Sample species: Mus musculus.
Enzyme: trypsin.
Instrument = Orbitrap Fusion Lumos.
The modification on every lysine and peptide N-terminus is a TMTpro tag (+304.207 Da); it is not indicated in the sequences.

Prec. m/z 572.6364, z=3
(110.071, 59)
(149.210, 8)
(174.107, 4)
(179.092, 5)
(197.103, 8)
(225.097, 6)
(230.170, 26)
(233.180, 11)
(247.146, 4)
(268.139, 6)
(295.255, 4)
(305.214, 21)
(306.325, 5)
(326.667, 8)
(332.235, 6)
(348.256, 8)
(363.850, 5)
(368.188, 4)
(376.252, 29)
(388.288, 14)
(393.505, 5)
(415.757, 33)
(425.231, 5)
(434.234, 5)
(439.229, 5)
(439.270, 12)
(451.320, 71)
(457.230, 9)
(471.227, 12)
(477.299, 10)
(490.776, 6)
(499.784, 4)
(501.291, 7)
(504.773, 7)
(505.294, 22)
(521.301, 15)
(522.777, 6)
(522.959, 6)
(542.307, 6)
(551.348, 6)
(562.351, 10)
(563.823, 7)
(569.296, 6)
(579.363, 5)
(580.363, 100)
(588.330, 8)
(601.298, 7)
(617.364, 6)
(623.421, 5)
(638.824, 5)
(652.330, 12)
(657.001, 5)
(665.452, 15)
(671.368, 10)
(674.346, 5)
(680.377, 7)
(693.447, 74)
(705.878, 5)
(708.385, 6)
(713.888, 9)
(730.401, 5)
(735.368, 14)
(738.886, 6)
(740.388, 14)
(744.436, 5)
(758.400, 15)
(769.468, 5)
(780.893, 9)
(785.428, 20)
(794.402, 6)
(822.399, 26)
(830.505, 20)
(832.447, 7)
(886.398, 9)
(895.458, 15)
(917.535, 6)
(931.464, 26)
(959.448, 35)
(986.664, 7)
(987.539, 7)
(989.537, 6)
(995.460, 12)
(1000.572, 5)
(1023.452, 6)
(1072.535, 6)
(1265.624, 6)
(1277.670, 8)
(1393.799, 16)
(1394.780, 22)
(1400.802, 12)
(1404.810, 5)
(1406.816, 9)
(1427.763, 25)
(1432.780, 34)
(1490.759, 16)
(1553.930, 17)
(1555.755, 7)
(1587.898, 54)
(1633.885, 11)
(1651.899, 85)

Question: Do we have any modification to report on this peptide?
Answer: Yes, it is modified: oxidation on M3 and oxidation on M4.

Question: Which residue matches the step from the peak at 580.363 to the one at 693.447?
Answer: The match is leucine or isoleucine (L/I): gap 113.084, residue mass 113.084.

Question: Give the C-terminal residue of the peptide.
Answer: The residue is lysine (K).

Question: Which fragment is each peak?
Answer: 451.320 is y1 +K; 580.363 is y2 +E; 693.447 is y3 +L; 830.505 is y4 +H; 415.757 is y4(2+); 917.535 is y5 +S; 376.252 is b1 +A; 505.294 is b2 +E; 652.330 is b3 +M[Oxidation]; 886.398 is b5 +M[Oxidation]S; 1023.452 is b6 +H; 562.351 is y2-H2O; 1000.572 is y6-CH4SO; 588.330 is b3-CH4SO; 735.368 is b4-CH4SO; 822.399 is b5-CH4SO; 1072.535 is b7-CH4SO; 348.256 is a1; 477.299 is a2; 995.460 is a6; 110.071 is imm. H; 305.214 is cleaved tag

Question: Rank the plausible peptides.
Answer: AEM[Oxidation]M[Oxidation]SHLEK [almost certain]

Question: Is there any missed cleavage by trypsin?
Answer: No missed cleavages.